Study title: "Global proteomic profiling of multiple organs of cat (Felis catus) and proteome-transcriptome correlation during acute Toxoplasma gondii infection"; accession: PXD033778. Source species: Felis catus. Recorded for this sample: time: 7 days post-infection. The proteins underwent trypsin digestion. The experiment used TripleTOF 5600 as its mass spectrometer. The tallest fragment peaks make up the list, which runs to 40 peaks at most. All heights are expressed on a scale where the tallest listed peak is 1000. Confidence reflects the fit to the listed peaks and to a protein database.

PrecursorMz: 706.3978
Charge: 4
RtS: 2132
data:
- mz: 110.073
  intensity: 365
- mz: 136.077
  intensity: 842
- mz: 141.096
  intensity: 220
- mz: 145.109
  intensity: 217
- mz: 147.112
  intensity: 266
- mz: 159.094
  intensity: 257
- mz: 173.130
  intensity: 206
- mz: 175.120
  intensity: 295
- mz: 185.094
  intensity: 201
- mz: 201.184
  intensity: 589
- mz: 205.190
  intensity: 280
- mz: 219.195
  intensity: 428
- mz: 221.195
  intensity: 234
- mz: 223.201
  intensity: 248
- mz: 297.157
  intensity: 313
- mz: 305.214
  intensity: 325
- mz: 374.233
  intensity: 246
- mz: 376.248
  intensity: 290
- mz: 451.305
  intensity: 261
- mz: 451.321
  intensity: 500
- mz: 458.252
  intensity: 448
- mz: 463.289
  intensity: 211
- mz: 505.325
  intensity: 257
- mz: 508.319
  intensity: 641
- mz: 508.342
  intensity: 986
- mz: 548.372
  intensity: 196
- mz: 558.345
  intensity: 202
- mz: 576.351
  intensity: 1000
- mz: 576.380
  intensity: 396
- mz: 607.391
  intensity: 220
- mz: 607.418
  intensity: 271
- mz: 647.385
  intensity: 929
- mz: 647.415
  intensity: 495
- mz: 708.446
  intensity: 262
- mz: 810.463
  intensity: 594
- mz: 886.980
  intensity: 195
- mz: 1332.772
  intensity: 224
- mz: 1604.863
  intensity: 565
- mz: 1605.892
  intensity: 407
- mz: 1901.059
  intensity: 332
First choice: [+304.2054]-ASLPTLGFTHFQPAQLTTVGK[+304.2054]
Posterior probability: 90%
Mods: an iTRAQ 8-plex tag on the N-terminus and an iTRAQ 8-plex tag on K21; Calculated monoisotopic mass: 2821.5952 Da; Share of listed intensity explained: 35%; Bond coverage: 10 of 20; Measured neutral mass: 2821.562 Da
Peak assignments:
- imm H, 110.073
- internal-QPA, 297.157
- cleaved tag, 305.214
- b1, 376.248
- y1, 451.321
- b2, 463.289
- y2, 508.342
- a3, 548.372
- b3-H2O, 558.345
- b3, 576.380
- y3, 607.418
- y4, 708.446
- b14++, 886.980
- b12, 1604.863
- b15, 1901.059